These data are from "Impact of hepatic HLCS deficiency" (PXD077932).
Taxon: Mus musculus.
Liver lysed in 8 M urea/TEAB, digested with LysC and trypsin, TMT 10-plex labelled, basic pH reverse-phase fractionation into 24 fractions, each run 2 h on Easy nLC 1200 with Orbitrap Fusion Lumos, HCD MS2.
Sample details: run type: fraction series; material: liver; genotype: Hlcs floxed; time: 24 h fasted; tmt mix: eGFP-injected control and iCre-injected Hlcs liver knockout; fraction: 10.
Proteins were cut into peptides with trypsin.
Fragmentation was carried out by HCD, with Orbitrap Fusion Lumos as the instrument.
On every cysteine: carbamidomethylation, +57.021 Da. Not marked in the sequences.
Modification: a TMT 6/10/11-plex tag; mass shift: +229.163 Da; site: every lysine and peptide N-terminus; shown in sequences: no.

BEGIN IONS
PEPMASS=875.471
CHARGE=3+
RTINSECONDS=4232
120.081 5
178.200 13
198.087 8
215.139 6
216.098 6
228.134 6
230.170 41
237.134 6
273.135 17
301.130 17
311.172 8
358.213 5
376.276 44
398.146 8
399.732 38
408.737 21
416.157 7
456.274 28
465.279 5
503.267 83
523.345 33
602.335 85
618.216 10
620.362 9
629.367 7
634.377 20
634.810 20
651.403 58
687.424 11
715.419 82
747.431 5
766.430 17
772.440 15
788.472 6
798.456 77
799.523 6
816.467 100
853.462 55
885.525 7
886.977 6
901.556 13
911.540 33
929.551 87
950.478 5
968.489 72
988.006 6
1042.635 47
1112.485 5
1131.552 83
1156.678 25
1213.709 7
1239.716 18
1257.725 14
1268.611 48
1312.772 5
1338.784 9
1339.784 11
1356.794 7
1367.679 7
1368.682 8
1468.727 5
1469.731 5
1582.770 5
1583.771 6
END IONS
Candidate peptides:
1) GTDVITLLNTVHYDSDQFK (99%)
Chemical formula: C112[13C]8H188N26[15N]2O37
Matched intensity: 86%
Cleavages seen: 16 of 18
Protein match: Cytochrome P450 2F2 (Cyp2f2, P33267)
Residues: 385-403
Protein's organism: Mus musculus
Neutral mass: 2623.391 Da
Fragment matches: 816.47 = b6 | 929.55 = b7 | 602.34 = b4 | 1131.55 = y7 | 503.27 = b3 | 715.42 = b5 | 798.46 = b6-H2O | 968.49 = y6 | 651.40 = y3 | 853.46 = y5 | 1268.61 = y8 | 1042.64 = b8 | 376.28 = y1 | 230.17 = intact tag | 523.35 = y2 | 911.54 = b7-H2O | 1156.68 = b9 | 634.81 = y8++ | 634.38 = y3-NH3 | 1239.72 = b10-H2O | 301.13 = int. HY | 766.43 = y4 | 273.14 = int. HY-CO | 1257.73 = b10 | 901.56 = a7 | 1339.78 = b11-H2O isotope | 687.42 = a5 | 1338.78 = b11-H2O | 1368.68 = y9 isotope | 198.09 = int. NT-H2O | 1367.68 = y9 | 1356.79 = b11 | 416.16 = int. HYD | 216.10 = int. NT | 788.47 = a6 | 237.13 = int. VH | 228.13 = int. LN | 215.14 = int. IT | 1583.77 = y11 isotope | 1469.73 = y10 isotope | 1582.77 = y11 | 747.43 = b12++ | 120.08 = F immonium | 950.48 = y6-H2O | 1468.73 = y10